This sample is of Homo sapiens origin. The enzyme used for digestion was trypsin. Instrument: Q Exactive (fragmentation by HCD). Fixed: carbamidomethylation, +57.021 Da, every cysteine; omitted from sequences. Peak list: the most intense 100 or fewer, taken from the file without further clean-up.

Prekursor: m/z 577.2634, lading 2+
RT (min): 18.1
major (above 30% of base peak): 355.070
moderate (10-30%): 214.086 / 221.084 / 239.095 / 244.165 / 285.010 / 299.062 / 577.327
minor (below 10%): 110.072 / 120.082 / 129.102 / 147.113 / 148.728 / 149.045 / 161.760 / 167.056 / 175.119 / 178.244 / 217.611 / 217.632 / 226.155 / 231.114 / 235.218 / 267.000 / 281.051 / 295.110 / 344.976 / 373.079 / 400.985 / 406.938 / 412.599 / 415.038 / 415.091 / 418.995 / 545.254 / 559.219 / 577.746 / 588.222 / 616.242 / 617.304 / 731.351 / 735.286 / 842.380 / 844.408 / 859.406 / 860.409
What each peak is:
147.113	y1+ +K
244.165	y2+ +P
617.304	y5+ +NCV
731.351	y6+ +N
859.406	y7+ +Q
295.110	b2+ +FM(ox)
129.102	y1-H2O+
226.155	y2-H2O+
842.380	y7-NH3+
231.114	b2-CH4SO+
120.082	immonium F
860.409	y7+ isotope
Proposed peptide: FM(ox)QNNCVPK (confidence 0.90)
Mods: oxidation on M2 | Chemical formula: C48H76N14O15S2 | Calculated monoisotopic mass: 1152.5056 Da | Mass error: +5.8 ppm | Explained intensity: 14% | Cleavages seen: 5 of 8 | Source protein: G2/mitotic-specific cyclin-B1 (CCNB1, P14635) | Position in protein: 233-241 | Species: Homo sapiens | Precursor neutral mass: 1152.512 Da